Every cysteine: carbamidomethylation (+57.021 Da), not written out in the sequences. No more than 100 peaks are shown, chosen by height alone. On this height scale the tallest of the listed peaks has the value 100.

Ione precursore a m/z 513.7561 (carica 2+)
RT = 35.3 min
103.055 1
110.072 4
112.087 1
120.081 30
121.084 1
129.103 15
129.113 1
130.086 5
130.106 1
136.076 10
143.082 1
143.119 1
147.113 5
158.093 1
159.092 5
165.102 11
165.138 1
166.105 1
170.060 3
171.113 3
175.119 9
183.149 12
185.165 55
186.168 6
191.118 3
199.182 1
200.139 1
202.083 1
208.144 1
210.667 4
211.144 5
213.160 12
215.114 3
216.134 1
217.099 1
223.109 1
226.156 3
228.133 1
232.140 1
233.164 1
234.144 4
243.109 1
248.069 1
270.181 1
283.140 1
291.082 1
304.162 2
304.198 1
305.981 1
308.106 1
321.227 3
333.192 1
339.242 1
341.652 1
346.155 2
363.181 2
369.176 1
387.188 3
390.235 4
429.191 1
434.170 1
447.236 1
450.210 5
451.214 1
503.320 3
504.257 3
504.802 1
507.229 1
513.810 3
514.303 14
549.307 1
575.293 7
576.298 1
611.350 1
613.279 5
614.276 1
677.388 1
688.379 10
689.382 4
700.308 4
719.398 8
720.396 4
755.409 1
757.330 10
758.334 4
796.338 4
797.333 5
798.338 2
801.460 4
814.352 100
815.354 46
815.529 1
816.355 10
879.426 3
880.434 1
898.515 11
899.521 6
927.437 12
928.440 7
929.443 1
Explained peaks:
y8 814.352
a2 185.165
y8 iso1 815.354
y9 927.437
b2 213.160
y7 757.330
y8 iso2 816.355
Imm-Y 136.076
y1 175.119
y9 iso1 928.440
a2 iso1 186.168
y4 450.210
y5 613.279
y8-NH3 797.333
y8-H2O 796.338
y6 700.308
y7 iso1 758.334
int. LG 171.113
y2-NH3 215.114
y3-NH3 346.155
y3 363.181
y8-NH3 iso1 798.338
y1-NH3 158.093
y9 iso2 929.443
y2 232.140
Imm-R 129.113
b3 270.181
int. LG-CO 143.119
Imm-R-NH3 112.087
y4 iso1 451.214
int. GGS 202.083
y6-H2O^2 341.652
int. LGG 228.133
Hits:
- VLGGSYSMGR: very high
Modified residues: none; Mass error: +1.2 ppm; Share of listed intensity explained: 59%; Bonds covered: 9 of 9; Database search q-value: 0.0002; Neutral mass: 1025.498 Da

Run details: Sample source (organism): Clostridioides difficile 630. Experimental condition: strain: 630; material: spores; extract: total spore proteins, urea 8 M. Proteolysis was carried out with trypsin. Setup: Q Exactive HF, HCD.